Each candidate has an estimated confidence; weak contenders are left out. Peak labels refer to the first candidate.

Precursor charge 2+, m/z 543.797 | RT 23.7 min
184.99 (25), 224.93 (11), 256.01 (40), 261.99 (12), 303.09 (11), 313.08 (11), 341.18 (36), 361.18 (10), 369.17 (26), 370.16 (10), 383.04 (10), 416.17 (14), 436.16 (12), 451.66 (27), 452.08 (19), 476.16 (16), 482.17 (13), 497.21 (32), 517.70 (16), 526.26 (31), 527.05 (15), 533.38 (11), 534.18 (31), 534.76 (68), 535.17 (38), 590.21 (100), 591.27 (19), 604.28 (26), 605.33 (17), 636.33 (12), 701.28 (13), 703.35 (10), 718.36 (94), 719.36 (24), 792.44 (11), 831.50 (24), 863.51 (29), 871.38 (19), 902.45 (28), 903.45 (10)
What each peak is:
303.09: y2 +QR
533.38: y4 +TE
590.21: y5 +G
718.36: y6 +Q
831.50: y7 +I
416.17: y7++
902.45: y8 +A
451.66: y8++
184.99: b2 +LA
256.01: b3 +A
369.17: b4 +I
497.21: b5 +Q
701.28: y6-NH3
341.18: a4
534.76: precursor-H2O++
591.27: y5 13C
719.36: y6 13C
903.45: y8 13C
Candidate: LAAIQGTEQR
Reliability: 0.99
Calculated monoisotopic mass: 1085.5829 Da | Bonds covered: 6 of 9 | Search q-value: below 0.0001 | Measured neutral mass: 1085.579 Da

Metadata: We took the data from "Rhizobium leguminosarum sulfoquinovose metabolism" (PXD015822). The sample material stems from Rhizobium cf. leguminosarum. Sample details: material: whole cell lysate; treatment: sulfoquinovose. The sample was digested using trypsin. Tandem mass spectra were obtained on LTQ Orbitrap Elite by means of CID fragmentation. Fragment m/z values are accurate only to about 0.5.